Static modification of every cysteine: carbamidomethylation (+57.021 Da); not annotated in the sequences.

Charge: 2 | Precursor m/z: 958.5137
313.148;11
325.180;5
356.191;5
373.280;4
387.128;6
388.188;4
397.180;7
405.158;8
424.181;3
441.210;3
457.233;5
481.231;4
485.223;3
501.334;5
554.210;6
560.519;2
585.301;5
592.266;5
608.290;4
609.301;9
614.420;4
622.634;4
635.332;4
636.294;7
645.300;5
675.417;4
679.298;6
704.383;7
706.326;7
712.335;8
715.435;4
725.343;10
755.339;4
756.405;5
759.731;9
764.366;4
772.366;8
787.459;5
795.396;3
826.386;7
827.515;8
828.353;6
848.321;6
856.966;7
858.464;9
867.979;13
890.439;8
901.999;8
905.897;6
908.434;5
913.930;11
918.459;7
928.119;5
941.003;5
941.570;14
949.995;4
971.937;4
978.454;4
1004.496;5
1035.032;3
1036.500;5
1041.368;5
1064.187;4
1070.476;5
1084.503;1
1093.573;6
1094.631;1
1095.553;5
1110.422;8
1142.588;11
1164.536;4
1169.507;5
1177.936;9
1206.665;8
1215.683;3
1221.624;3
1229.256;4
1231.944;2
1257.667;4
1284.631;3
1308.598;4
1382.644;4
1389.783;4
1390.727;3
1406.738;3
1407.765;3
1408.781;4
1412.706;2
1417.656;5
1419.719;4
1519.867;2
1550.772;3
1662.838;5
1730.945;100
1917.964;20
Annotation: y(3) +LIK at 373.28; y(4) +Q at 501.33; y(5) +L at 614.42; y(7) +NV at 827.52; y(8) +N at 941.57; y(12) at 1406.74; y(13) +L at 1519.87; y(15) +PN at 1730.95; b(4) at 397.18; y(15)-H2O^2 at 856.97; p-NH3^2 at 950.00
Match: NAPNLNSTYNNVLQLIK
Probability: 0.90
Mods: none
Molecular formula: C84H138N24O27
Calculated monoisotopic mass: 1915.0163 Da
Mass error: -1.8 ppm
Bond coverage: 8 of 16
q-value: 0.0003
Protein match: Intermembrane lipid transfer protein VPS13A (Vps13a, Q5H8C4)
Protein positions: 968-984
Species: Mus musculus
Precursor neutral mass: 1915.013 Da
Order not fixed by the main ion series: N1-A2, P3-N4, N6-Y9, N11-V12, L15-K17

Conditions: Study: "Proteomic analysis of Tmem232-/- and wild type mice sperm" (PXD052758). Derived from Mus musculus. Recorded for this sample: material: sperm from caudal epididymis; time: 8 weeks old; multiplexed genotypes: Tmem232 knockout and wild type. Digestion was done with trypsin. Acquisition was done on timsTOF Pro. Charge deconvolution was applied to those fragments whose charge was readable.